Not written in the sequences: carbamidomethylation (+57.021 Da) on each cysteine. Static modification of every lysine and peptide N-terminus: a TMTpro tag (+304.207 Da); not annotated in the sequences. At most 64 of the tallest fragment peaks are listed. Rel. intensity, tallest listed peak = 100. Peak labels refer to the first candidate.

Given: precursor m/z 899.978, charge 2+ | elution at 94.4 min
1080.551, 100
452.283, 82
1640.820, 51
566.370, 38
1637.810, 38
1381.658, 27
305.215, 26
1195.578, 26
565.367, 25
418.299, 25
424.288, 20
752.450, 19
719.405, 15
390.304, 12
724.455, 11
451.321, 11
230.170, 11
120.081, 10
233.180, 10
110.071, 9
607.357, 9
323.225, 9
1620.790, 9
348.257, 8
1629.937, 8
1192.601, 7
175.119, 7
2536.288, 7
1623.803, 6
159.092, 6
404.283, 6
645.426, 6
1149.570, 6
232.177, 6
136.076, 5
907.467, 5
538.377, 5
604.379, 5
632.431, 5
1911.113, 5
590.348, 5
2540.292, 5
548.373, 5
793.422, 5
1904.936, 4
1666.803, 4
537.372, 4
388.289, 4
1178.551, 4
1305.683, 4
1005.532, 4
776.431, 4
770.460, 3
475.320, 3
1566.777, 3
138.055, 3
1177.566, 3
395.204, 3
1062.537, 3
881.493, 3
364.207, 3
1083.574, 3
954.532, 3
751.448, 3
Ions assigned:
y1+	175.12
y3+	395.20
y5+	607.36
y7+	793.42
y10+	1080.55
y11+	1195.58
y12+	1381.66
b1+	418.30
b2+	604.38
b3+	719.41
b4+	776.43
b5+	907.47
b8+	1192.60
b9+	1305.68
y10-H2O+	1062.54
y11-H2O+	1177.57
y11-NH3+	1178.55
a1+	390.30
immonium Y	136.08
immonium W	159.09
whole tag	305.22
Call: IWN(deam)GMVGELVYGR
How sure: 99%
PTMs: deamidation on N3
Chemical formula: C76[13C]7H128N18[15N]2O22S
Theoretical neutral mass: 1797.9408 Da
Intensity explained: 38%
Backbone bonds with an ion: 10 of 12
Species: Rattus norvegicus
Observed mass: 1797.941 Da

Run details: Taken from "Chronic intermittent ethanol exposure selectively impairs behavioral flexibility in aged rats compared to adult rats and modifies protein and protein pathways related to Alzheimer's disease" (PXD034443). Taxon: Rattus norvegicus. Recorded for this sample: material: hippocampus; time: aged (70 weeks old at start); tmt mix: ethanol gavage and water gavage rats; fraction: 9. Digested with trypsin. Instrument for these spectra: Q Exactive HF.